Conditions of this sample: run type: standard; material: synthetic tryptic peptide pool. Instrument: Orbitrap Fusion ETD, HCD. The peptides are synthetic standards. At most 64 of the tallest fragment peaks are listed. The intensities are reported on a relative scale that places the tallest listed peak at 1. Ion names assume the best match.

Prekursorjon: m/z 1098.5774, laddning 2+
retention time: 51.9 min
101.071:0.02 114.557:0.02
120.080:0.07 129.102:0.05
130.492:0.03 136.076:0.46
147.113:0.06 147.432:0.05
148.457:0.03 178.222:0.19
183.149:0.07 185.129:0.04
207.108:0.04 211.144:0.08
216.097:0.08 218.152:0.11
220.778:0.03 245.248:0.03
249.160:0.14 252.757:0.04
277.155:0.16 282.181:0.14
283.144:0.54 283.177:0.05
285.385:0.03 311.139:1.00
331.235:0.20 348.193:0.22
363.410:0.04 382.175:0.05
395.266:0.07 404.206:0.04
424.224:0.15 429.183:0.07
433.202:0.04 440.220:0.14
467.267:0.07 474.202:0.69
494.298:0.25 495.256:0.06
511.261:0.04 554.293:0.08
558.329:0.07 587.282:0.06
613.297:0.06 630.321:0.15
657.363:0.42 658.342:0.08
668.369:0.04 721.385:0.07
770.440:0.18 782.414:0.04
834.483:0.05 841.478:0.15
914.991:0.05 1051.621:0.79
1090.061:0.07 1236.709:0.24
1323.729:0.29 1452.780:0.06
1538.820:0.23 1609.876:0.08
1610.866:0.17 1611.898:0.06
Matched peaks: {"y1 +K": 147.113, "y2 +A": 218.152, "y3 +L": 331.235, "y4 +Y": 494.298, "y5 +Y": 657.363, "y6 +I": 770.440, "y7 +A": 841.478, "y9 +PL": 1051.621, "y11 +GQ": 1236.709, "y12 +S": 1323.729, "y14 +SQ": 1538.820, "y15 +A": 1609.876, "b2 +YF": 311.139, "b3 +Y": 474.202, "b4 +L": 587.282, "y1-H2O": 129.102, "a2": 283.144, "prec-NH3 2+": 1090.061, "internal PL-CO": 183.149, "internal LA": 185.129, "internal PL": 211.144, "internal SQ": 216.097, "internal YL-CO": 249.160, "internal YL": 277.155, "internal PLA": 282.181, "internal YLA": 348.193, "internal PLAI": 395.266, "internal FYL": 424.224, "internal IYY": 440.220, "internal FYLA": 495.256, "internal AIYY": 511.261, "internal PLAIY": 558.329, "internal PLAIYY": 721.385, "imm(Q)": 101.071, "imm(F)": 120.080, "imm(Y)": 136.076}
Best hit: YFYLASQSGQPLAIYYLAK
How sure: 0.99
Other possibilities: none found
Monoisotopic mass: 2195.1303 Da
Error: +4.5 ppm
Intensity explained: 82%
Bond coverage: 14 of 18
Order not shown by the fragments: Y1-F2, S6-Q7, G9-Q10, P11-L12